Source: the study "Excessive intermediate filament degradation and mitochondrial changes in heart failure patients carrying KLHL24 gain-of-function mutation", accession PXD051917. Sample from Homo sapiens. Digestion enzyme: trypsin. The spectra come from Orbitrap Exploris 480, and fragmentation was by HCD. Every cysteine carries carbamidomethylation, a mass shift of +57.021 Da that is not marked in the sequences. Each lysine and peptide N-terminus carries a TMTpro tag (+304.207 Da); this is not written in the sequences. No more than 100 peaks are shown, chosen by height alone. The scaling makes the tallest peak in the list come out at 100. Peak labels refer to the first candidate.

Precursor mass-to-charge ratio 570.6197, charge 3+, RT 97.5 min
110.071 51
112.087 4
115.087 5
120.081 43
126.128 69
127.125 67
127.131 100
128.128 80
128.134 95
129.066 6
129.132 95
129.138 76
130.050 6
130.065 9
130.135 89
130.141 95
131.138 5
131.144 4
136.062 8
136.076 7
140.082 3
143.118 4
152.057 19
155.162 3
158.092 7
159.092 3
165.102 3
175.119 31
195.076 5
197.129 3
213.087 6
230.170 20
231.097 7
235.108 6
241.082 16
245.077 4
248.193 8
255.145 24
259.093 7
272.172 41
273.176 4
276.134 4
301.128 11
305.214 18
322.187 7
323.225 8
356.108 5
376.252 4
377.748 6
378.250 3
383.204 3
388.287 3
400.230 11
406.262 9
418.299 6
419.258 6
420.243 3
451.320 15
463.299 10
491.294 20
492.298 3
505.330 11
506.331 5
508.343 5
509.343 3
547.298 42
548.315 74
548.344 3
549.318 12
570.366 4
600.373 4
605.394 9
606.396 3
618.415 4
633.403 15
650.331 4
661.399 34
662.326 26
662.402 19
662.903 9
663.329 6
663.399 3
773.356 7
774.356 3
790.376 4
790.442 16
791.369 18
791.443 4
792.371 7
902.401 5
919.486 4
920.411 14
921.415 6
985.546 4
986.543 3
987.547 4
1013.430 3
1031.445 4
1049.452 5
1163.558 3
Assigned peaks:
175.119,y1 +R
272.172,y2 +P
400.230,y3 +Q
547.298,y4 +F
662.326,y5 +D
791.369,y6 +E
920.411,y7 +E
1049.452,y8 +E
491.294,b1 +W
548.315,b2 +G
661.399,b3 +L
790.442,b4 +E
919.486,b5 +E
1163.558,b7 +ED
158.092,y1-NH3
255.145,y2-NH3
383.204,y3-NH3
773.356,y6-H2O
902.401,y7-H2O
1031.445,y8-H2O
463.299,a1
633.403,a3
231.097,internal EE-CO
241.082,internal EE-H2O
245.077,internal ED
259.093,internal EE
276.134,internal FQ
112.087,R-NH3 immonium
120.081,F immonium
159.092,W immonium
305.214,cleaved tag
126.128,reporter ion
127.125,reporter ion
127.131,reporter ion
128.128,reporter ion
128.134,reporter ion
129.132,reporter ion
129.138,reporter ion
130.135,reporter ion
130.141,reporter ion
131.138,reporter ion
131.144,reporter ion
273.176,y2 isotope
492.298,b1 isotope
549.318,b2 isotope
662.402,b3 isotope
663.329,y5 isotope
663.399,b3 2nd isotope
774.356,y6-H2O isotope
791.443,b4 isotope
792.371,y6 isotope
921.415,y7 isotope
Top hit: WGLEEEDFQPR
Assignment confidence: confident, 99%
Error: -0.5 ppm